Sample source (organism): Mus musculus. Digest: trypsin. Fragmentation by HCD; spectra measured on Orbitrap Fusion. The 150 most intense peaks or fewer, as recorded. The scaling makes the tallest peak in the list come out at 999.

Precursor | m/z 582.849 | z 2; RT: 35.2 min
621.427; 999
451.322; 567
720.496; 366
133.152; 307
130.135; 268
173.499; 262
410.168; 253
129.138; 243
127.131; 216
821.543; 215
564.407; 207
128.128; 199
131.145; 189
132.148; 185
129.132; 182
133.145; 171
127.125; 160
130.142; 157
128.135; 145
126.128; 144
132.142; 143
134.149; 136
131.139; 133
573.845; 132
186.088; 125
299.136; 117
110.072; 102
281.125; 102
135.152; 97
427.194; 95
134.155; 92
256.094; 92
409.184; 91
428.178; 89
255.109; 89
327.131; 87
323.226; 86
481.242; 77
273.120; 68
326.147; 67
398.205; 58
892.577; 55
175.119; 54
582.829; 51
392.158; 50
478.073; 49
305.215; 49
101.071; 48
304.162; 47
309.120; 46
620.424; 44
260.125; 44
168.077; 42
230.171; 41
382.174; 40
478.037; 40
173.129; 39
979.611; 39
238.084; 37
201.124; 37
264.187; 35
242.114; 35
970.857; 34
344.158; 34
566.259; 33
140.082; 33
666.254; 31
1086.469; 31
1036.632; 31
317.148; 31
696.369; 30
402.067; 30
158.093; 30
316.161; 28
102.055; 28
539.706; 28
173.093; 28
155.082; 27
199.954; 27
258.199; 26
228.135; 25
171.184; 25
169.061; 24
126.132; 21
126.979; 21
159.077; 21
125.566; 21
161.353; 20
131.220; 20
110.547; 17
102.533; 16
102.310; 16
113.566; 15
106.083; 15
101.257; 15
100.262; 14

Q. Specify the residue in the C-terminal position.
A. K, that is, lysine.

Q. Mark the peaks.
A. y1 at 451.322, y2 at 564.407, y3 at 621.427, y4 at 720.496, y5 at 821.543, y6 at 892.577, y7 at 979.611, y8 at 1036.632, b2 at 186.088, b3 at 273.120, b4 at 344.158, b2-H2O at 168.077, b2-NH3 at 169.061, b3-H2O at 255.109, b3-NH3 at 256.094, b4-H2O at 326.147, b4-NH3 at 327.131, b5-H2O at 427.194, b5-NH3 at 428.178, b8-H2O at 696.369, a1 at 101.071, a2 at 158.093, a4 at 316.161, precursor-H2O++ at 573.845, internal AT-H2O at 155.082, internal SA at 159.077, internal AT at 173.093, internal TV-CO at 173.129, internal TV at 201.124, internal SAT-H2O at 242.114, internal SAT at 260.125, internal GSAT at 317.148, cleaved tag at 305.215, reporter ion at 126.128, reporter ion at 126.132, reporter ion at 127.125, reporter ion at 127.131, reporter ion at 128.128, reporter ion at 128.135, reporter ion at 129.132, reporter ion at 129.138, reporter ion at 130.135, reporter ion at 130.142, reporter ion at 131.139, reporter ion at 131.145, reporter ion at 132.142, reporter ion at 132.148, reporter ion at 133.145, reporter ion at 133.152, reporter ion at 134.149, reporter ion at 134.155, reporter ion at 135.152

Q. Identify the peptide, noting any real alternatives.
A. QGSATVGLK(+304.21) (99%)